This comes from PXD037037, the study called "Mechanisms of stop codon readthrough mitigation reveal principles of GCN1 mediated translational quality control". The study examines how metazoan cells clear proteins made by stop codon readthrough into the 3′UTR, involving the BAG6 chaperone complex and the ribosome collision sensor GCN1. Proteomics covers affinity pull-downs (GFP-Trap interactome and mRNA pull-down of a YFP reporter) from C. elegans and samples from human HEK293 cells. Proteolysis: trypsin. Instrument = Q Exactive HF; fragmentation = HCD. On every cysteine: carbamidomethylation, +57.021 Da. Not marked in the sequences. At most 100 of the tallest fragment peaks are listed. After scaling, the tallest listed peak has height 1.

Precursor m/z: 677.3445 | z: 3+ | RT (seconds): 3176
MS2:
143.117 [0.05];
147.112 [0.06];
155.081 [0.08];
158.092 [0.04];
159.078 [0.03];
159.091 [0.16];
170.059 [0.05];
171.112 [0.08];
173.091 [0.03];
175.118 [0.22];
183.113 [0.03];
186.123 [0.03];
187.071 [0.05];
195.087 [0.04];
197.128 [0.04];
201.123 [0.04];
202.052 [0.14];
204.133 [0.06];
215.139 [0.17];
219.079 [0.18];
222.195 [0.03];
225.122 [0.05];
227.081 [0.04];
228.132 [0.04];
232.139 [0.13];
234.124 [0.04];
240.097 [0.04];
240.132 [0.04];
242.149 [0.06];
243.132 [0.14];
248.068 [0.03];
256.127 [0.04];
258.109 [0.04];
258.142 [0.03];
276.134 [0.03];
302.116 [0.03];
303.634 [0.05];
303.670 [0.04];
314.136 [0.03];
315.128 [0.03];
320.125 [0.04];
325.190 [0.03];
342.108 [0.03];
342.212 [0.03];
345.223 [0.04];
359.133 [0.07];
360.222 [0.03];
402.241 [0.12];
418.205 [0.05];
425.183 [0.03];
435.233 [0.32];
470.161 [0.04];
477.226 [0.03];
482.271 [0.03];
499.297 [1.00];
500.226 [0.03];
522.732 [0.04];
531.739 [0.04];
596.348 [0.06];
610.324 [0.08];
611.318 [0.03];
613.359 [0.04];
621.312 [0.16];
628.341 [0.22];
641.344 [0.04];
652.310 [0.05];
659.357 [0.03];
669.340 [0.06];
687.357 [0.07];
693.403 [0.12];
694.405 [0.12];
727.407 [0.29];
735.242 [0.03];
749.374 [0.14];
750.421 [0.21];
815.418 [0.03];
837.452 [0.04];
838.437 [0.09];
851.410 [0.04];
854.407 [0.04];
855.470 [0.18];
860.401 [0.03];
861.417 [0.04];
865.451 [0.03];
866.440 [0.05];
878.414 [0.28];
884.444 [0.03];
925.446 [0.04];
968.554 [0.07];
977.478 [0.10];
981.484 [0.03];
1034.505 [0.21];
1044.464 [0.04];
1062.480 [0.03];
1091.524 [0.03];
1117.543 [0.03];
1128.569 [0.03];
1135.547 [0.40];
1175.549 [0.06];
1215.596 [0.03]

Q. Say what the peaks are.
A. 143.117 is internal GL-CO, 155.081 is internal PG, 158.092 is y1-NH3, 171.112 is internal GL, 175.118 is y1, 195.087 is internal HG, 215.139 is a2, 225.122 is b2-H2O, 228.132 is internal QV, 232.139 is y2, 242.149 is internal LQ, 243.132 is b2, 248.068 is internal SC, 345.223 is y3, 402.241 is y4, 482.271 is y5-NH3, 499.297 is y5, 522.732 is b9-H2O²⁺, 531.739 is b9²⁺, 610.324 is y6-H2O, 611.318 is y6-NH3, 628.341 is y6, 652.310 is b11²⁺, 659.357 is a6, 669.340 is b6-H2O, 687.357 is b6, 727.407 is y7, 815.418 is b7, 837.452 is y8-H2O, 838.437 is y8-NH3, 855.470 is y8, 884.444 is b8-H2O, 968.554 is y9, 1044.464 is b9-H2O, 1062.480 is b9, 1128.569 is y10, 1175.549 is b10, 1215.596 is y11

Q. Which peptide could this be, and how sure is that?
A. ELLHGHQSCLQVEPGLGR
How sure: confident
Alternative assignments: -

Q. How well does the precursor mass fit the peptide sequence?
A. Error -2.3 ppm vs. calculated m/z 677.3461.

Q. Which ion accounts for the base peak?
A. The annotation at m/z 499.297 is y5, which stands for the last 5 residues (PGLGR), charge 1+.

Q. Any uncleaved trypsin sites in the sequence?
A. No missed sites.

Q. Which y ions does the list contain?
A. y1, y2, y3, y4, y5, y6, y7, y8, y9, y10 and y11.